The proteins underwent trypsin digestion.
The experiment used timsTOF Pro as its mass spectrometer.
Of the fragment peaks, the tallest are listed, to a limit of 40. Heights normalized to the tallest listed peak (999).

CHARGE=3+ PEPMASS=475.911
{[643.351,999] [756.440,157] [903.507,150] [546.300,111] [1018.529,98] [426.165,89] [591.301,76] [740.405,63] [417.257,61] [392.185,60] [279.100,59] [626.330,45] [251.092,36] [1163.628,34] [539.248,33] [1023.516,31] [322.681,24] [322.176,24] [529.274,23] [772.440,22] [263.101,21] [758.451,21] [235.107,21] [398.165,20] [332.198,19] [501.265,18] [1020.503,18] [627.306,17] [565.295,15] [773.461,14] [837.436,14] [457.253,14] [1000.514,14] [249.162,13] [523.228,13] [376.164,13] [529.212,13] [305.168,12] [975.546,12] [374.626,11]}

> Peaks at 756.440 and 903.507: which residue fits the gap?
The gap equals 147.067 and corresponds to phenylalanine (F), which has a residue mass of 147.068.

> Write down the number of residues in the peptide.
11 residues in total.

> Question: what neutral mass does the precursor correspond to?
1424.711 Da [(m/z − 1.00728) × 3].

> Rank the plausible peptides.
1) MLYDFLPENKR: 99%

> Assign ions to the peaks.
235.107 int(DF-CO), 263.101 int(DF), 279.100 int(YD), 322.176 y5^2+, 392.185 int(LYD), 417.257 y3, 426.165 int(YDF), 523.228 b4, 529.274 y4-NH3, 539.248 int(LYDF), 546.300 y4, 591.301 y9^2+, 626.330 y5-NH3, 643.351 y5, 756.440 y6, 903.507 y7, 1000.514 y8-H2O, 1018.529 y8

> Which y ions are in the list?
y3, y4, y5, y6, y7, y8 and y9.

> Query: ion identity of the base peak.
Ion y5 is the peak at m/z 643.351: the last 5 residues (PENKR), charge 1+.